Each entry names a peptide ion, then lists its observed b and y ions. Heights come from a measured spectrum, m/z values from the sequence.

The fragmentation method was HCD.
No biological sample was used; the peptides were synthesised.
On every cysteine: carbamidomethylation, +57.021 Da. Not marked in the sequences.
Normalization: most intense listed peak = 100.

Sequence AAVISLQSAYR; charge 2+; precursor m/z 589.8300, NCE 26
143.08 9 [b2]
175.12 3 [y1]
242.15 54 [b3]
338.18 6 [y2]
355.23 13 [b4]
369.20 1 [y6 2+]
409.22 4 [y3]
412.72 1 [y7 2+]
442.27 8 [b5]
469.26 12 [y8 2+]
496.25 19 [y4]
518.79 8 [y9 2+]
555.35 2 [b6]
624.31 29 [y5]
683.41 1 [b7]
737.39 26 [y6]
770.44 1 [b8]
824.43 100 [y7]
937.51 51 [y8]
1036.58 7 [y9]

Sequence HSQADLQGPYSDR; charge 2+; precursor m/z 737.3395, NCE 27
175.12 66 [y1]
225.10 100 [b2]
353.16 20 [b3]
424.19 20 [b4]
539.22 25 [b5]
625.29 26 [y11 2+]
637.29 22 [y5]
652.30 40 [b6]
694.32 76 [y6]
780.36 40 [b7]
822.37 34 [y7]
935.46 66 [y8]
1050.49 40 [y9]
1121.52 55 [y10]
1249.58 74 [y11]
1336.61 64 [y12]

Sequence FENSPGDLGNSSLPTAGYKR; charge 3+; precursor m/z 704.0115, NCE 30
175.12 10 [y1]
277.12 41 [b2]
297.67 1 [y5 2+]
303.21 2 [y2]
348.20 2 [y6 2+]
391.16 15 [b3]
396.72 36 [y7 2+]
453.26 4 [y8 2+]
466.28 2 [y3]
478.19 12 [b4]
496.78 1 [y9 2+]
523.30 11 [y4]
540.30 2 [y10 2+]
594.34 9 [y5]
625.83 7 [y12 2+]
682.37 12 [y13 2+]
695.38 12 [y6]
739.88 2 [y14 2+]
747.29 3 [b7]
768.39 9 [y15 2+]
792.44 95 [y7]
816.92 100 [y16 2+]
860.44 23 [y17 2+]
905.52 9 [y8]
917.46 25 [y18 2+]
981.98 3 [y19 2+]
992.55 9 [y9]
1079.58 6 [y10]
1193.63 4 [y11]
1250.65 10 [y12]
1363.73 2 [y13]

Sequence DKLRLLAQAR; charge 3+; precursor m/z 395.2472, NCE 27
175.12 3 [y1]
187.61 1 [y3 2+]
223.13 1 [y4 2+]
244.13 2 [b2]
246.16 4 [y2]
257.16 3 [b4 2+]
279.67 1 [y5 2+]
313.70 3 [b5 2+]
370.24 4 [b6 2+]
374.21 11 [y3]
405.76 2 [b7 2+]
414.26 12 [y7 2+]
445.25 24 [y4]
469.79 1 [b8 2+]
470.81 100 [y8 2+]
505.31 1 [b9 2+]
513.31 2 [b4]
534.85 5 [y9 2+]
558.34 4 [y5]
626.40 2 [b5]
671.42 2 [y6]
739.48 1 [b6]
810.52 1 [b7]
827.52 1 [y7]